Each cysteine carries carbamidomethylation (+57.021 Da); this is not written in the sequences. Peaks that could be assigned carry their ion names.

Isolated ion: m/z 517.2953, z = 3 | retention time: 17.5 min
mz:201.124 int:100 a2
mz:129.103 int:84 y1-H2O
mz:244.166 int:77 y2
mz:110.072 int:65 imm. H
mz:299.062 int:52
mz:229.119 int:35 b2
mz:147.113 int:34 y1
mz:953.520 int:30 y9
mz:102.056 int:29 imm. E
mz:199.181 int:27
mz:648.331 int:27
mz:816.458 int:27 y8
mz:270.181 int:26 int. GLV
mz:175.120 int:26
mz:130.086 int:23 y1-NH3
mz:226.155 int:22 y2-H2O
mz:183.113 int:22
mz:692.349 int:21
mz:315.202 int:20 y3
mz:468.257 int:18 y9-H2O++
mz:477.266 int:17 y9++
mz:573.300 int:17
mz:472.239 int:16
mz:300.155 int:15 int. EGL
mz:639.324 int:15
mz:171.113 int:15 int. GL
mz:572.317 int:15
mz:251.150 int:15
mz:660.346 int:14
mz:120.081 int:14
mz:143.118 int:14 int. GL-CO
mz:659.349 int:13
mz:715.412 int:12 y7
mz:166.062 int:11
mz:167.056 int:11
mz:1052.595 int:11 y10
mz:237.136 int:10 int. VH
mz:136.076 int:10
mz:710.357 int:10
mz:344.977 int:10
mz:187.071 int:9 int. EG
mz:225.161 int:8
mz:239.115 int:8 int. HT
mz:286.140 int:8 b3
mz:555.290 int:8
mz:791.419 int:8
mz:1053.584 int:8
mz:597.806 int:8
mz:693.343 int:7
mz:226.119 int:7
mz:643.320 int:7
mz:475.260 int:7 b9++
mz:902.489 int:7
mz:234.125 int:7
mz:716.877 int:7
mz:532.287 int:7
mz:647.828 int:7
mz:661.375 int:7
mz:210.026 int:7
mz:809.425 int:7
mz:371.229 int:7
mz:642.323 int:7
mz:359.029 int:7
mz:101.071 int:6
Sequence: VEGLVVHTNTGKAPK
Match confidence: 0.99
Other candidates: n/a
Mods: none
Precursor error: +1.1 ppm
Matched intensity: 60%
Bonds covered: 10 of 14
From protein: Dynein axonemal heavy chain 10 (DNAH10, Q8IVF4)
Position in protein: 842-856
Species: Homo sapiens
Residues the ladder does not order: V1-E2, L4-V5, T10-K12

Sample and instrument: Species sampled: Homo sapiens. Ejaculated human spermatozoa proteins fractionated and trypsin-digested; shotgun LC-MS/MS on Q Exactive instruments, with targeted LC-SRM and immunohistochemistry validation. Recorded for this sample: material: ejaculated spermatozoa. The proteins had been digested by trypsin. Precursors were fragmented using HCD.